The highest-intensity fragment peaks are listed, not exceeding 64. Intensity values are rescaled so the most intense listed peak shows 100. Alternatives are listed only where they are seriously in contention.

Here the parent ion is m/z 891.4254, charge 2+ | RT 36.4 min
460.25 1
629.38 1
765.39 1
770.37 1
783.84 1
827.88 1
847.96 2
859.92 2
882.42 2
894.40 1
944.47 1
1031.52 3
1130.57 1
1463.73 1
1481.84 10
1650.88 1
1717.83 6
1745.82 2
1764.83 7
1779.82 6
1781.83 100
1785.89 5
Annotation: 629.38 [y5] | 783.84 [y14^2] | 882.42 [prec-H2O^2] | 944.47 [y8] | 1031.52 [y9] | 1130.57 [y10] | 1781.83 [prec]
Suggested sequence: SKSM[+15.9949]SDVSAEDVQNLR
Confidence in the match: 90%
Molecular formula: C70H120N22O30S
Theoretical neutral mass: 1780.8261 Da
Measured neutral mass: 1780.836 Da
Termini: one end was not made by the enzyme

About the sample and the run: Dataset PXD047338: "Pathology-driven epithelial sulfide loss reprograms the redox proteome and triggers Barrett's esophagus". The biological source of the sample is Homo sapiens. Experimental condition: material: esophageal biopsy. The protein sample was treated with trypsin for digestion. Acquisition was done on timsTOF Pro 2.